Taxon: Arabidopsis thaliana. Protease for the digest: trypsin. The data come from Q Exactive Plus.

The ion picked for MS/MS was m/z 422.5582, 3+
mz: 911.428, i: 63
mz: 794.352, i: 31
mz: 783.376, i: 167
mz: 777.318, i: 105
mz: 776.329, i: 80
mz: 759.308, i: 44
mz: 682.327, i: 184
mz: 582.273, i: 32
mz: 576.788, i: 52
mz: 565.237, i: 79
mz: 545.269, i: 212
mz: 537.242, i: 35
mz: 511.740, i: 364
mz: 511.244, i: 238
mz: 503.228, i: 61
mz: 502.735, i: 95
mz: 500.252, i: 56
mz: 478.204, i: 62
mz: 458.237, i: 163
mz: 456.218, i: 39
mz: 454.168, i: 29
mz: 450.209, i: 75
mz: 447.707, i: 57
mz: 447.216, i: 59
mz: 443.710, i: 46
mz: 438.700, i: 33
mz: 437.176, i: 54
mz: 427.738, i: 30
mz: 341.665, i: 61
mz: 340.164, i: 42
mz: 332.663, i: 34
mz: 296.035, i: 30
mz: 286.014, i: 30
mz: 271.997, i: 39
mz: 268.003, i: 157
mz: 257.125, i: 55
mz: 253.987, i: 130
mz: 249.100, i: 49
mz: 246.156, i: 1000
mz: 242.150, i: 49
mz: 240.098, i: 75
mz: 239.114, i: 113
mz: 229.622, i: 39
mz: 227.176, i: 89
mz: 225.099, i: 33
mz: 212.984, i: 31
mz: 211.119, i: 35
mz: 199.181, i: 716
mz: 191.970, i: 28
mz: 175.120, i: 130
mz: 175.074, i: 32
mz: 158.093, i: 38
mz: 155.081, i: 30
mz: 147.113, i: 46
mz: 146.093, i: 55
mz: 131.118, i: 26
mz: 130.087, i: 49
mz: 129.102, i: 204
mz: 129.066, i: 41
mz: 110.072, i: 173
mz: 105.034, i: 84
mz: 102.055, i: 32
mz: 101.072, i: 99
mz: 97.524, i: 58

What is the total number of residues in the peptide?
The peptide is 11 residues long.

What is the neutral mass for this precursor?
1264.653 Da. Working: subtract the proton mass 1.00728 from the m/z, then multiply by 3.

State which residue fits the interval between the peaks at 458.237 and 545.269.
A gap of 87.032 fits serine (S), residue mass 87.032.

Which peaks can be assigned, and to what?
101.072: Q immonium, 110.072: H immonium, 158.093: y1-NH3+, 175.120: y1+, 199.181: a2+, 211.119: int. TH-CO, 225.099: int. HS, 227.176: b2+, 229.622: y4++, 239.114: int. TH, 242.150: int. IQ, 246.156: y2+, 257.125: int. QQ, 332.663: y6-H2O++, 341.665: y6++, 437.176: int. HSPD, 447.216: y8-H2O++, 447.707: y8-NH3++, 456.218: y8++, 458.237: y4+, 511.244: y9-H2O++, 511.740: y9-NH3++, 545.269: y5+, 576.788: y10++, 682.327: y6+, 783.376: y7+, 911.428: y8+

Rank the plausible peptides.
LIQQTHSPDAR (confidence 0.99)

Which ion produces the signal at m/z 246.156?
The peak at m/z 246.156 is y2+: the last 2 residues (AR), charge 1+.

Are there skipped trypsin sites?
The peptide contains none.